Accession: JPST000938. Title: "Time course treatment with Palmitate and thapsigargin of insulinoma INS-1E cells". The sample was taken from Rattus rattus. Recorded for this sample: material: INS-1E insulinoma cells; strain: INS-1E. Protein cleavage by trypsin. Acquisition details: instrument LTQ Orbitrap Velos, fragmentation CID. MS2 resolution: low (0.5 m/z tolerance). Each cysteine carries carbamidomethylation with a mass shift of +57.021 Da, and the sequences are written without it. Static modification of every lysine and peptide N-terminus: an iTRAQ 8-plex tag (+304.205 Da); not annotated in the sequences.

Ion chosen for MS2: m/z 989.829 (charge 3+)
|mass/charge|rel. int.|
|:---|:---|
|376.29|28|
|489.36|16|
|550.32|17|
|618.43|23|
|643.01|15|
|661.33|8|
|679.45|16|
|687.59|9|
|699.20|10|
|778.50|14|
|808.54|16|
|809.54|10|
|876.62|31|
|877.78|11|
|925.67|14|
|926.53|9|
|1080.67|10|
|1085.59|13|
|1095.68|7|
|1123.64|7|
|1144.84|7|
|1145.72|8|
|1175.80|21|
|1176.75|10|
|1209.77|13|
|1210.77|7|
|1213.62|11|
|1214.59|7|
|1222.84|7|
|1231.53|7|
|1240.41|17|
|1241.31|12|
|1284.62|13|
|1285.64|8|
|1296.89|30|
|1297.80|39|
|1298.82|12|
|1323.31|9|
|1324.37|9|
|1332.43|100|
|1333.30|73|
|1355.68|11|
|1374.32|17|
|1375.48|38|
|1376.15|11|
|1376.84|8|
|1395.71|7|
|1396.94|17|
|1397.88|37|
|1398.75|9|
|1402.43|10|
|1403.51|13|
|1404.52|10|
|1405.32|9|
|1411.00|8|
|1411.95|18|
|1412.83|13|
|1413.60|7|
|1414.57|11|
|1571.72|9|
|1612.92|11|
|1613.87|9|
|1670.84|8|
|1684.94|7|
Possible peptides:
1) ALECFCQAASEVGKEEFLDR [0.99]
PTMs: only the fixed ones
Elemental formula: C114[13C]14H203N33[15N]2O41S2
Calculated monoisotopic mass: 2966.4728 Da
Share of listed intensity explained: 47%
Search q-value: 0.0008
Protein match: Nucleoporin 160 (Nup160, D3ZBL6)
Order taken from the database: S10-E11, G13-K14, F17-R20
Ions assigned: 1297.80 y8, 1296.89 y19^2+, 376.29 b1, 618.43 b3, 1175.80 y17^2+, 550.32 y4, 1396.94 y9, 1240.41 y18^2+, 808.54 y6, 489.36 b2, 679.45 y5, 643.01 b8^2+, 925.67 b5, 778.50 b4, 1209.77 b16^2+, 1284.62 b8, 1085.59 b6, 1298.82 y8 13C, 1213.62 b7, 1612.92 y11, 1355.68 b9, 809.54 y6 13C, 699.20 y9^2+, 1080.67 b14^2+, 926.53 b5 13C, 1613.87 y11 13C, 1571.72 b11, 661.33 y5-H2O, 1285.64 b8 13C, 1670.84 b12, 1214.59 b7 13C, 1095.68 y16^2+, 1222.84 y7-H2O